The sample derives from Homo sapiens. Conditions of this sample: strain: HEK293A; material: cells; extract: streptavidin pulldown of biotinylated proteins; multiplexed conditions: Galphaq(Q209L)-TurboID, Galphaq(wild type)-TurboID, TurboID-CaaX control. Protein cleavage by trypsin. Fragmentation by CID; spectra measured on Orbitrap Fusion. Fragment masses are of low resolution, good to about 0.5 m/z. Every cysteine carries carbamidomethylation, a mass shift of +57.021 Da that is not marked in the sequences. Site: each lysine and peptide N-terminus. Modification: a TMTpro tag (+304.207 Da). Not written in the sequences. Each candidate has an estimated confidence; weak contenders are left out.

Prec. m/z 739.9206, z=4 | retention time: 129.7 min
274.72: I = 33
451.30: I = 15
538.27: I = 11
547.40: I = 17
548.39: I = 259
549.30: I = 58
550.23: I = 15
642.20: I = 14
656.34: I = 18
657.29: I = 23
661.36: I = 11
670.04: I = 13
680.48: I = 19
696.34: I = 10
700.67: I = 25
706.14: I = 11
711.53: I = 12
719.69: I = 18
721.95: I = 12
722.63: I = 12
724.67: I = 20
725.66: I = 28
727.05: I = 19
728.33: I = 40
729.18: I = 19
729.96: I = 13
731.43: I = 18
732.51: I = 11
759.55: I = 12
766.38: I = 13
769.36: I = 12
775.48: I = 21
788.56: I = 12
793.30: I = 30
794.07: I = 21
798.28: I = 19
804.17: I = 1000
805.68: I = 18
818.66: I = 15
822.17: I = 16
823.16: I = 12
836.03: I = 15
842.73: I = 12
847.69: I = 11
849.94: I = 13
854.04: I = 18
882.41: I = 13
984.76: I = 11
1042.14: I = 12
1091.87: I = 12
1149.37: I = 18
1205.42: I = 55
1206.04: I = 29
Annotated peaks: y(2)++ 274.72 | y(2) 548.39 | y(2) isotope 549.30 | b(7)++ 700.67 | y(4) 775.48 | b(9)++ 793.30 | b(17)++ 1205.42
Best candidate: FSMPSLKGEGPEVDVNLPK (almost certain, 99%)
PTMs: only the fixed ones
Elemental formula: C115[13C]21H221N25[15N]6O38S
Bonds covered: 4 of 18
From protein: Neuroblast differentiation-associated protein AHNAK (AHNAK, Q09666)
Protein positions: 1134-1152
Residues the ladder does not order: F1-K7, G8-E9, G10-V15, N16-L17, P18-K19